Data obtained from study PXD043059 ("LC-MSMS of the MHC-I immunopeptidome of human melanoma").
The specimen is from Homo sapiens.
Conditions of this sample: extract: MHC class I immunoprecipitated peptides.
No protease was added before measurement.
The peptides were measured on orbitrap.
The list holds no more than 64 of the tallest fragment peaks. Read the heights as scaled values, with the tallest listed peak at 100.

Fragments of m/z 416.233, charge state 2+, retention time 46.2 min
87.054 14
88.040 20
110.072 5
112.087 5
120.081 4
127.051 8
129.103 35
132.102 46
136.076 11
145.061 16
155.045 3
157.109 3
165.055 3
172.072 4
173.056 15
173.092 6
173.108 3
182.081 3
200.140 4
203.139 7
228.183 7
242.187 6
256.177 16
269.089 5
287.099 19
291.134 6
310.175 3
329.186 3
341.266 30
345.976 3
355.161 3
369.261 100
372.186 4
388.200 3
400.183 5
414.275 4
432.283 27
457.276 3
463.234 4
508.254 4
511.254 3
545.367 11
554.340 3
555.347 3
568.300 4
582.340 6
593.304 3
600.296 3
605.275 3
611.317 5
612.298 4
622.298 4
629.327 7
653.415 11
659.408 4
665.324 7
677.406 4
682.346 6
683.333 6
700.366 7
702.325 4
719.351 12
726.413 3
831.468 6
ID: DGNIKTAL
Est. probability: 0.99
Modifications: none; Formula: C35H62N10O13; Monoisotopic mass: 830.4498 Da; Intensity explained: 39%; Bond coverage: 5 of 7; Order not shown by the fragments: D1-G2, K5-T6
Assigned peaks: 87.054 -> immonium N, 88.040 -> a1, 132.102 -> y1, 145.061 -> a2, 155.045 -> b2-H2O, 173.056 -> b2, 203.139 -> y2, 269.089 -> b3-H2O, 287.099 -> b3, 372.186 -> a4, 400.183 -> b4, 414.275 -> y4-H2O, 432.283 -> y4, 457.276 -> int. NIKT, 511.254 -> b5-NH3, 545.367 -> y5, 611.317 -> b6-H2O, 612.298 -> b6-NH3, 629.327 -> b6, 659.408 -> y6, 683.333 -> b7-NH3, 700.366 -> b7